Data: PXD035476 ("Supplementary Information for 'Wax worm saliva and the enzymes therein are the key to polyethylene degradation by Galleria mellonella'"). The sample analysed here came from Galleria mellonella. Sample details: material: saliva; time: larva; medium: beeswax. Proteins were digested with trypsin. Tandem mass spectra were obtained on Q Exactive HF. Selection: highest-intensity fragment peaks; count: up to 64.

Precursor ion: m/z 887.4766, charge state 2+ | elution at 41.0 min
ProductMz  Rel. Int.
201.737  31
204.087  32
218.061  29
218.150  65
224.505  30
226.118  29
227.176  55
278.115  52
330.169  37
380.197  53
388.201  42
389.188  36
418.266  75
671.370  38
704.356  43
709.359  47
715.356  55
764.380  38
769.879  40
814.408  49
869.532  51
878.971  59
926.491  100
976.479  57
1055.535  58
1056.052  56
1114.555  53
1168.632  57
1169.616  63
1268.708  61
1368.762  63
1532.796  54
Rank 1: KNYTVELHELESLAK - 0.98
Mods: none
Elemental formula: C79H128N20O26
Monoisotopic mass: 1772.9309 Da
Error: +4.4 ppm
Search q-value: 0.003
Annotated peaks: y2 = 218.15, b2-NH3 = 226.12, int. TVE = 330.17, b3-H2O = 388.20, b3-NH3 = 389.19, y4 = 418.27, b14^2+ = 814.41, precursor-NH3^2+ = 878.97, y8 = 926.49, b9 = 1114.56, y10 = 1168.63